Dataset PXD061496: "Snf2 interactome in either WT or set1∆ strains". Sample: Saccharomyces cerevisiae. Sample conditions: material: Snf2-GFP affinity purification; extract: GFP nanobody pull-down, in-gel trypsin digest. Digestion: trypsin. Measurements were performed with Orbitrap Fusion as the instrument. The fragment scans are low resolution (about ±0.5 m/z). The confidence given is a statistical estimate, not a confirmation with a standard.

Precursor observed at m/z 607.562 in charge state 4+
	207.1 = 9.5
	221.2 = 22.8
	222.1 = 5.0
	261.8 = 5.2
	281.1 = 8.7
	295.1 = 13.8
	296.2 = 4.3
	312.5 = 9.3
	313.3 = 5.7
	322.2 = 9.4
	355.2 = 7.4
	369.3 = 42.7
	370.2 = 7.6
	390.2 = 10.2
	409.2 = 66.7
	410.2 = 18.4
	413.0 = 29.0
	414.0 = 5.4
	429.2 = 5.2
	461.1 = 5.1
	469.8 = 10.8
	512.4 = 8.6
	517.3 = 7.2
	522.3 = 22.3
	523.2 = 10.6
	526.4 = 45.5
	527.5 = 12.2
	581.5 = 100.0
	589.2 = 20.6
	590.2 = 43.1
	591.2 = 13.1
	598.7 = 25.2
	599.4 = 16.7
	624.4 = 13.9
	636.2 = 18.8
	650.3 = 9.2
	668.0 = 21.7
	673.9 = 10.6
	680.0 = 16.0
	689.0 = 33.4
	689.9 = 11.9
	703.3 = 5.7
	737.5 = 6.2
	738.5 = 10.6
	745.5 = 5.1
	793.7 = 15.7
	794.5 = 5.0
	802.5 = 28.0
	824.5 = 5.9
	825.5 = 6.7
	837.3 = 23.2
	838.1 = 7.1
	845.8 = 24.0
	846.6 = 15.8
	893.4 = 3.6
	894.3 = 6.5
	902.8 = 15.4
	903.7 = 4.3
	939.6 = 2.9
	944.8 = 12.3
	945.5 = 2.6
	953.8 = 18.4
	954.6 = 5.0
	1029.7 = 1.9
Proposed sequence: LRPEQLSNIIH(+57.02)DESDTISFR
Chance of being right: 55%
Other candidates: LRPEQLSNIIHD(+57.02)ESDTISFR - 10%; LRPEQLSNIIHDE(+57.02)SDTISFR - 5%
The peaks do not settle the modification site.
Neutral mass: 2426.219 Da
Interpreted peaks, taking the likeliest candidate: y2 322.2, y3 409.2, y4 522.3, y4++ 261.8, y6 738.5, y7 825.5, y11++ 689.0, y12++ 745.5, b5 624.4, b6++ 369.3, b7 824.5, b7++ 413.0, b8++ 469.8, b9++ 526.4, b16++ 953.8, b16+++ 636.2, b17+++ 673.9, y5++ or b5++ 312.5, b11++ or y11-H2O++ 680.0, b14++ or y14++ 845.8, y15++ or b15++ 902.8, y3 iso1 410.2, y4 iso1 523.2